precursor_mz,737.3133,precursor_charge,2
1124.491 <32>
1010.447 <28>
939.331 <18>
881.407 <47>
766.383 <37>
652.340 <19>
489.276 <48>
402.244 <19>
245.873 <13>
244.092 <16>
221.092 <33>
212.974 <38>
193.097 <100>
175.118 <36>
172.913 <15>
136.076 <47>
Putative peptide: GYENEDNYSNIR, 99%
Mods: none
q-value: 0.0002
Fragment matches:
193.097 → a2
489.276 → y4
881.407 → y7
136.076 → Imm-Y
766.383 → y6
175.118 → y1
221.092 → b2
1124.491 → y9
1010.447 → y8
402.244 → y3
652.340 → y5
244.092 → internal-EN

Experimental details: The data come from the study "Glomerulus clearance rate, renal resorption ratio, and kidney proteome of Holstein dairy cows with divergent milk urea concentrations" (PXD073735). The sample is from Bos taurus. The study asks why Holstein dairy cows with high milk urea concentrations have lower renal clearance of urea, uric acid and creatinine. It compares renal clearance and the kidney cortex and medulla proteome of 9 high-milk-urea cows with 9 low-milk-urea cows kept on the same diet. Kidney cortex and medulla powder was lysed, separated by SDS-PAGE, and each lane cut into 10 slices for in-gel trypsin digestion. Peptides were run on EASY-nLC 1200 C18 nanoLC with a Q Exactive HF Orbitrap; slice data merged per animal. The peptides result from digestion with trypsin. Source instrument: Q Exactive HF.